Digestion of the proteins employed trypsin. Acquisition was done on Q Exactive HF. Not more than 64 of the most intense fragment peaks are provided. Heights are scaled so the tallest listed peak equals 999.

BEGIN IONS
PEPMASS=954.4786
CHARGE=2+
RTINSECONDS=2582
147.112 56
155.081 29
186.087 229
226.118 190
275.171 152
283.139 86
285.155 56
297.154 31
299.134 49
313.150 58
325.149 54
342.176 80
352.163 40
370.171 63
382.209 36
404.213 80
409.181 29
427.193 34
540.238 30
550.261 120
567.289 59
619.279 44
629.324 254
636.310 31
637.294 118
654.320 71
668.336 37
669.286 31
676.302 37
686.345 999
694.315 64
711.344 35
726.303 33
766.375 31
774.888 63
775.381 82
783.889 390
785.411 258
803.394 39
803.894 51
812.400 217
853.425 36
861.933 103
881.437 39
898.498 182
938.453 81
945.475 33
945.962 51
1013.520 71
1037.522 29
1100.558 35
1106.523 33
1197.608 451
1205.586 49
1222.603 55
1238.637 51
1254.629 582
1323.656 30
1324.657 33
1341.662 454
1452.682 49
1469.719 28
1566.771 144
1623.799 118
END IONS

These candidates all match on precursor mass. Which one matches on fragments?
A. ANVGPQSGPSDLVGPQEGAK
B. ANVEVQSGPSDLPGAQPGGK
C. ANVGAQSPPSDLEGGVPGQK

A, ANVGPQSGPSDLVGPQEGAK. In terms of matched b and y ions, the counts are 25 for A, 6 for B and 10 for C.

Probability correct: 0.99
Annotated peaks:
147.11 y1
155.08 internal GP
186.09 b2
226.12 internal PQ
275.17 y3
283.14 internal GPQ
285.16 b3
313.15 internal PQS
325.15 b4-17
342.18 b4
370.17 internal GPQS
382.21 internal VGPQ
404.21 y4
550.26 b6-17
567.29 b6
629.32 y6
636.31 b7-18
637.29 b7-17
654.32 b7
668.34 y7-18
686.35 y7
694.32 b8-17
711.34 b8
774.89 y16-18(2+)
775.38 y16-17(2+)
783.89 y16(2+)
785.41 y8
803.39 y17-18(2+)
803.89 y17-17(2+)
812.40 y17(2+)
853.43 y18-17(2+)
861.93 y18(2+)
898.50 y9
945.48 prec-18(2+)
945.96 prec-17(2+)
1013.52 y10
1100.56 y11
1197.61 y12
1205.59 b13-17
1222.60 b13
1254.63 y13
1323.66 y14-18
1324.66 y14-18 13C
1341.66 y14
1452.68 y15-17
1469.72 y15
1566.77 y16
1623.80 y17